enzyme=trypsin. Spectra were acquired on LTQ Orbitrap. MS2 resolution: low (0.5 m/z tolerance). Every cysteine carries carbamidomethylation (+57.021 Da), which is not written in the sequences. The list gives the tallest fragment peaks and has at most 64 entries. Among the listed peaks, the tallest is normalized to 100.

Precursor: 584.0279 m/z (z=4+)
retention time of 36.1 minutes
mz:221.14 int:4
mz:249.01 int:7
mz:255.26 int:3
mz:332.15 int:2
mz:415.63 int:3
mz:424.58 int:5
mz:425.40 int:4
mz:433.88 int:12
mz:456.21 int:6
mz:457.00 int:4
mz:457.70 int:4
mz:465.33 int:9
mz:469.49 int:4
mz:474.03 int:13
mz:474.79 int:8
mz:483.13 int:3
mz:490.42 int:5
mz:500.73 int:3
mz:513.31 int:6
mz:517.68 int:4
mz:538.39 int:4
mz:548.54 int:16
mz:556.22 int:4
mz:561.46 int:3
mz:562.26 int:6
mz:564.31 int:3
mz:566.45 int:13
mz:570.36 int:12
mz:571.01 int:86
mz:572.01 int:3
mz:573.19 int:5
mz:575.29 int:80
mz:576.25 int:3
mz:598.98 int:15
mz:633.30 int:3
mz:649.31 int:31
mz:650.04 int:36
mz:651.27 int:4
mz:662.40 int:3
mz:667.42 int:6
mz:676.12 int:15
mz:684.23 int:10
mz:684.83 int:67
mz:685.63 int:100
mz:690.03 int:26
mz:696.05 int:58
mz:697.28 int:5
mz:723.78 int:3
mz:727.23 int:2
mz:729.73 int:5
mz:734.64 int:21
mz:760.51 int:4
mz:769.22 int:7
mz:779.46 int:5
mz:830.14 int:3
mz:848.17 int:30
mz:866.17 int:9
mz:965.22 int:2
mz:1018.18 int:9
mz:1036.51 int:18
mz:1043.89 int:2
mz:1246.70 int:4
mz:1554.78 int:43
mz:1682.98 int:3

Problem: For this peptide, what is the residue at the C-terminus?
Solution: Lysine, symbol K.

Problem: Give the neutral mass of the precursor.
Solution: 2332.082 Da, found by subtracting 1.00728 from the m/z and multiplying the difference by 4.

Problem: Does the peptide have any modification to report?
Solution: No, nothing to report.

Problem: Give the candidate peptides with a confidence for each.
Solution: FTTDDAQSVATTPHGSEKEPSK
Probability: 0.99
Other contenders: nothing close

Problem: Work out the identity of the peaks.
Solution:
mz,ion
221.14,a2
249.01,b2
332.15,b3-H2O
433.88,b8++
465.33,b4
548.54,y10++
562.26,b5-H2O
570.36,y5-H2O
598.98,y11++
633.30,b6-H2O
649.31,y12++
676.12,y13-H2O++
684.83,y13++
690.03,y20-H2O+++ or y20-NH3+++
696.05,y20+++
734.64,y14++
779.46,b7
866.17,b8
1036.51,b10
1554.78,y15
1682.98,y16

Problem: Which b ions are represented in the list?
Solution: b2, b4, b7, b8 and b10.

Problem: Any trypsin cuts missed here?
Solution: After K18; 1 in total.

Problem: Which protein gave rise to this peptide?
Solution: Uncharacterized protein (NPIL_72651, A0A8X6IZR8), residues 521 to 542.